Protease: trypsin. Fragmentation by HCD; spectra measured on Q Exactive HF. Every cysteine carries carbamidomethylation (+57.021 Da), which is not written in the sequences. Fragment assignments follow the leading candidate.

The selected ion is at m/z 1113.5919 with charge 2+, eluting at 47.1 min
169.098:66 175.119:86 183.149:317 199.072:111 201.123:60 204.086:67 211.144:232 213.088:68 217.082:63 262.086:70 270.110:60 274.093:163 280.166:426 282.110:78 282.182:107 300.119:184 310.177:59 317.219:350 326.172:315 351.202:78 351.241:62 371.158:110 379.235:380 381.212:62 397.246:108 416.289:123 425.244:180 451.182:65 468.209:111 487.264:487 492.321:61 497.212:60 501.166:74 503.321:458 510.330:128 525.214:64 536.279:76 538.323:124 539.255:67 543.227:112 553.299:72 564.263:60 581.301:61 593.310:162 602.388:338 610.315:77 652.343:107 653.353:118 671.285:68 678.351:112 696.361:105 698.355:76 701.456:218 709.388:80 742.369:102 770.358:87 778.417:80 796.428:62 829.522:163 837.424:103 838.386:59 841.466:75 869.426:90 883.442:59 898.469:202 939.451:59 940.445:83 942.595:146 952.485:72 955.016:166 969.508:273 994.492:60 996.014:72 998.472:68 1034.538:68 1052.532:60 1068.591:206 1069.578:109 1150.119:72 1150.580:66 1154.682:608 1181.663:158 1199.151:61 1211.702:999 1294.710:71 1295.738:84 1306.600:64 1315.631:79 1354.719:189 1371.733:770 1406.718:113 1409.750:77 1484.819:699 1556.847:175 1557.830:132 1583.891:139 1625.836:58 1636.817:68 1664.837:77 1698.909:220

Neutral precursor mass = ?
It comes to 2225.169 Da, via (m/z − 1.00728) × 2.

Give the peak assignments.
317.219 is y3 +GIK, 416.289 is y4 +V, 503.321 is y5 +S, 602.388 is y6 +V, 701.456 is y7 +V, 829.522 is y8 +Q, 942.595 is y9 +I, 1154.682 is y11 +PD, 1211.702 is y12 +G, 1371.733 is y13 +C, 1484.819 is y14 +L, 1583.891 is y15 +V, 1698.909 is y16 +S[Formyl], 217.082 is b2 +DT, 742.369 is b7, 1354.719 is y13-NH3, 199.072 is b2-H2O, 300.119 is b3-H2O, 183.149 is internal PL-CO, 211.144 is internal PL, 213.088 is internal PD, 270.110 is internal GPD, 326.172 is internal PLS[Formyl], 425.244 is internal PLS[Formyl]V, 538.323 is internal PLS[Formyl]VL, 553.299 is internal PDIQV, 698.355 is internal PLS[Formyl]VLC

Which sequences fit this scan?
DTTPLS[Formyl]VLCGPDIQVVSVGIK
Est. probability: 0.90

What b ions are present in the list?
b2 and b7.

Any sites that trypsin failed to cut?
Zero.